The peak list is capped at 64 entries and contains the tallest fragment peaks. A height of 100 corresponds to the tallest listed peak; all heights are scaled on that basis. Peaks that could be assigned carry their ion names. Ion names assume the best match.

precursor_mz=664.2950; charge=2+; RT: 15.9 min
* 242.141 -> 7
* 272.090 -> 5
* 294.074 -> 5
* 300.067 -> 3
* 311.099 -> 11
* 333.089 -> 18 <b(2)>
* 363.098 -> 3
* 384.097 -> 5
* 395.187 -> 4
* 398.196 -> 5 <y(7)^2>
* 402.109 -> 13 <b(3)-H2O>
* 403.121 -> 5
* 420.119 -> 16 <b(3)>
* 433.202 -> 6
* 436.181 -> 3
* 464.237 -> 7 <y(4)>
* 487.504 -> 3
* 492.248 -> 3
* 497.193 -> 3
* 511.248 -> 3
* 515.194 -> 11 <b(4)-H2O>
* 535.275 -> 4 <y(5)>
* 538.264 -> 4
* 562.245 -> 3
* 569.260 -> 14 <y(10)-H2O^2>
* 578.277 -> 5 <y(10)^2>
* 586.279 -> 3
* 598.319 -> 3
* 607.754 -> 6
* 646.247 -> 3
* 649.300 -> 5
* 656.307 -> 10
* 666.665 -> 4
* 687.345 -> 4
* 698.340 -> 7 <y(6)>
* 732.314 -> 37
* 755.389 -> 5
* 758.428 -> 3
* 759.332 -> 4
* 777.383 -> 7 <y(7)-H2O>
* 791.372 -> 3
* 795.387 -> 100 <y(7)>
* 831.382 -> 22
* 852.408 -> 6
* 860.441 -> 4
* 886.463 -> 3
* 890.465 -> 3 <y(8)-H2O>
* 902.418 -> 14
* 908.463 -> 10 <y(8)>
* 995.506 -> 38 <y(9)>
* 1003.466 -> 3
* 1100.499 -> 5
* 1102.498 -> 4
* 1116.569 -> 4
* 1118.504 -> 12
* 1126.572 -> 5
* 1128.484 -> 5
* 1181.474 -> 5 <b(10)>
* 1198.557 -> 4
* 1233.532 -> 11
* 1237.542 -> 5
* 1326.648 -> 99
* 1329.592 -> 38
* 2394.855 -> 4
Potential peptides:
1) [Carbamidomethyl]-DC[Carbamidomethyl]SLPYATESK, 60%
2) D[Carbamidomethyl]C[Carbamidomethyl]SLPYATESK, 30%
Taxon: Homo sapiens
Neutral mass: 1326.575 Da

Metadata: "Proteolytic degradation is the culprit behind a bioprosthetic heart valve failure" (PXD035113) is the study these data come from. The sample was sourced from Homo sapiens. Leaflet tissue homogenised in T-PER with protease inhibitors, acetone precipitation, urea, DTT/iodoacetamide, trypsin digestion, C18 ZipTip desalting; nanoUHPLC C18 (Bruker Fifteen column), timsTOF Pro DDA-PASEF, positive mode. Protein cleavage by trypsin.